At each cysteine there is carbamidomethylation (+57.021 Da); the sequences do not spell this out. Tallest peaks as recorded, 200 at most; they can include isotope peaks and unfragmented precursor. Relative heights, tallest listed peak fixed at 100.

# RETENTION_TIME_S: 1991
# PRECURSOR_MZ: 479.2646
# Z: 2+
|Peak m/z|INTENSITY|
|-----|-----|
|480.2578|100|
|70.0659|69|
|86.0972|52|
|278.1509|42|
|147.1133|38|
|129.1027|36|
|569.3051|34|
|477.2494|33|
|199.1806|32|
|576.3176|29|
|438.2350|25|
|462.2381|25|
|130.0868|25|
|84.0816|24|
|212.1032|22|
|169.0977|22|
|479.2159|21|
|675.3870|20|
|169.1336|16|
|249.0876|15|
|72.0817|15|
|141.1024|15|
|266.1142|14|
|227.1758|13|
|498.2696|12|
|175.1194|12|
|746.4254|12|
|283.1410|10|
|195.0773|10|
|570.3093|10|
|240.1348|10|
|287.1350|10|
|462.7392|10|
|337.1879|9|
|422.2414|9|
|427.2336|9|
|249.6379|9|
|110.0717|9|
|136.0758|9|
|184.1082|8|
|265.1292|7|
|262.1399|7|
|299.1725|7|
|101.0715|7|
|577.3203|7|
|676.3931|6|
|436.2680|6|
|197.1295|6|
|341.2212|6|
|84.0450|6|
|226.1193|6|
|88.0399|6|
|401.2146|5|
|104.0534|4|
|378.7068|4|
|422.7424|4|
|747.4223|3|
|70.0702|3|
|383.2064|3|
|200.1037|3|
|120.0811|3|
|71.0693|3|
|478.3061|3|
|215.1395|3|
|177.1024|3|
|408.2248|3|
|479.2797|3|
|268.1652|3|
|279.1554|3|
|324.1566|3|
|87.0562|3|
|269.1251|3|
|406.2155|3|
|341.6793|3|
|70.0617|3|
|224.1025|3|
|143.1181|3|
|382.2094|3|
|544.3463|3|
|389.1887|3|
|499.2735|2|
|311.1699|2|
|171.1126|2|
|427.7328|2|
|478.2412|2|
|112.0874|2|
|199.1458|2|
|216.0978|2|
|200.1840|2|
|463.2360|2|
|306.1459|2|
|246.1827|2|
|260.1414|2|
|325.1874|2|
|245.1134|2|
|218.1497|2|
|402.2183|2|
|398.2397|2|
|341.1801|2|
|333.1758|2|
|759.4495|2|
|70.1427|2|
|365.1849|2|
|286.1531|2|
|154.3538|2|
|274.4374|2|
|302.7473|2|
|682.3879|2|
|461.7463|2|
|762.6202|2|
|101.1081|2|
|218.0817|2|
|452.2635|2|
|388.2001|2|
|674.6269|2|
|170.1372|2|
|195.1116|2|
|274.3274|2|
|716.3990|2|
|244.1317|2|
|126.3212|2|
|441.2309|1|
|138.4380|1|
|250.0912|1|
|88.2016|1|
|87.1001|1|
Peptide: NPAVVAQMK
Match probability: 99%
Competing matches: none found
Calculated mass: 956.5113 Da; Matched intensity: 48%; Bonds covered: 8 of 8; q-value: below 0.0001; Measured neutral mass: 956.515 Da
Annotation:
70.0659 → imm. P
71.0693 → imm. P 13C
72.0817 → imm. V
84.0450 → imm. Q-NH3
84.0816 → imm. K-NH3
87.0562 → a1
101.0715 → imm. Q
101.1081 → imm. K
104.0534 → imm. M
129.1027 → y1-H2O
130.0868 → y1-NH3
141.1024 → internal PA-CO
143.1181 → internal AV-CO
147.1133 → y1
169.0977 → internal PA
171.1126 → internal AV
184.1082 → a2
195.0773 → b2-NH3
199.1458 → internal VV
200.1037 → internal AQ
212.1032 → b2
260.1414 → y2-H2O
265.1292 → b3-H2O
266.1142 → b3-NH3
268.1652 → internal PAV
278.1509 → y2
279.1554 → y2 13C
283.1410 → b3
299.1725 → internal VAQ
341.2212 → internal AVVA
365.1849 → b4-NH3
382.2094 → b4
388.2001 → y3-H2O
389.1887 → y3-NH3
398.2397 → internal VVAQ
406.2155 → y3
422.2414 → y8++
422.7424 → y8++ 13C
477.2494 → y4
576.3176 → y5
577.3203 → y5 13C
675.3870 → y6
676.3931 → y6 13C
746.4254 → y7
747.4223 → y7 13C

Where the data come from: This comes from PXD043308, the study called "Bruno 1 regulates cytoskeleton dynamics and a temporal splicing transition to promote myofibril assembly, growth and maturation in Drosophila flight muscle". The sample material stems from Drosophila melanogaster. Sample details: material: flight muscle. Proteins were subjected to digestion with trypsin. Mass spectrometer: Q Exactive HF. Fragmentation method: HCD.